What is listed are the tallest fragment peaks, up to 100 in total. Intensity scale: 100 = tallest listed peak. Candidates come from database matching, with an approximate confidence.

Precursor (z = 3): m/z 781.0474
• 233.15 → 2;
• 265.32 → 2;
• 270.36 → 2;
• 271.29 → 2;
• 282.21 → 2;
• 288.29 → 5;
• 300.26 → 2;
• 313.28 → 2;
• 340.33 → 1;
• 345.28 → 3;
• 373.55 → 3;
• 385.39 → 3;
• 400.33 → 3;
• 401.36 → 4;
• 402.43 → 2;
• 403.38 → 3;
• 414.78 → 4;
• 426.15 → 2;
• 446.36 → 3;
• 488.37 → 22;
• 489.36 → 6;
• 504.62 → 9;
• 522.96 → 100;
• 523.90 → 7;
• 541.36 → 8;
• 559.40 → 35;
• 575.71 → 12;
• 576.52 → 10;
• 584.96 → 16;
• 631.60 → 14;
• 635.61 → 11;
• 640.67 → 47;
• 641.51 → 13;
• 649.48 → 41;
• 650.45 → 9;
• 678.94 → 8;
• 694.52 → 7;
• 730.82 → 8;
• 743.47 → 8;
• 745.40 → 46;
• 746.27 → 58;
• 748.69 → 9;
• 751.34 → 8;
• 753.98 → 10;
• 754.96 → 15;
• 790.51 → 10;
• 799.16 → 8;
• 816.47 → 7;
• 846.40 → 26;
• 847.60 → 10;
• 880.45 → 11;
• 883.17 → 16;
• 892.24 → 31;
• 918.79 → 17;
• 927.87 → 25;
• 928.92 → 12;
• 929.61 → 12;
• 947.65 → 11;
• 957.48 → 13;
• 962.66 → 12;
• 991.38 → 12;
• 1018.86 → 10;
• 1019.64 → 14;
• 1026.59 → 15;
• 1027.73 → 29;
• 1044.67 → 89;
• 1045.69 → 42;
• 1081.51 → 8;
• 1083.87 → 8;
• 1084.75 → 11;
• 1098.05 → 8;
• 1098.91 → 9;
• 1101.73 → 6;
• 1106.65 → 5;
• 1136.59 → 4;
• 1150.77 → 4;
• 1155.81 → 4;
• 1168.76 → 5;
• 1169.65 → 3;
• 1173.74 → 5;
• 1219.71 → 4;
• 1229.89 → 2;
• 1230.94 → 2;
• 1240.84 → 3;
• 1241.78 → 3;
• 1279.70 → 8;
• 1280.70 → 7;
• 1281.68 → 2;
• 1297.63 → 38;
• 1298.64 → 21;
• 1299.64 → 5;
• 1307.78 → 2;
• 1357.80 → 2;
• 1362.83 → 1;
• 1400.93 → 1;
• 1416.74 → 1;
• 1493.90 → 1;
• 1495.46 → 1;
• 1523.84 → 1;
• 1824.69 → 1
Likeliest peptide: [Carbamidomethyl]-VFHYFESNSEPTTWASIIR [doubtful, 30%]; VFH[Carbamidomethyl]YFESNSEPTTWASIIR [doubtful, 25%]; VFHYFE[Carbamidomethyl]SNSEPTTWASIIR [doubtful, 10%]; another sequence or form [doubtful, 35%]
Precursor neutral mass: 2340.120 Da
Peak annotations (first sequence): 288.29 y2 +IR; 401.36 y3 +I; 488.37 y4 +S; 559.40 y5 +A; 745.40 y6 +W; 846.40 y7 +T; 947.65 y8 +T; 1044.67 y9 +P; 522.96 y9^2; 1173.74 y10 +E; 1019.64 y17^2; 751.34 b5; 880.45 b6 +E; 1081.51 b8 +SN; 584.96 b9^2 +S; 1297.63 b10 +E; 649.48 b10^2; 748.69 b12^2 +PT; 799.16 b13^2 +T; 892.24 b14^2 +W; 927.87 b15^2 +A; 1027.73 b17^2 +SI; 929.61 y8-H2O; 1026.59 y9-H2O; 678.94 y12-H2O^2; 575.71 b9-H2O^2; 883.17 b14-H2O^2; 1083.87 b18^2 or y18-H2O^2; 489.36 y4 isotope; 1045.69 y9 isotope; 1298.64 b10 isotope

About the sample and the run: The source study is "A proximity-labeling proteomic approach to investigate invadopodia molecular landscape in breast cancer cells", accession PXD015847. Source organism: Homo sapiens. The protease used was trypsin. Data were collected on LTQ Orbitrap Velos. Fragment masses are of low resolution, good to about 0.5 m/z.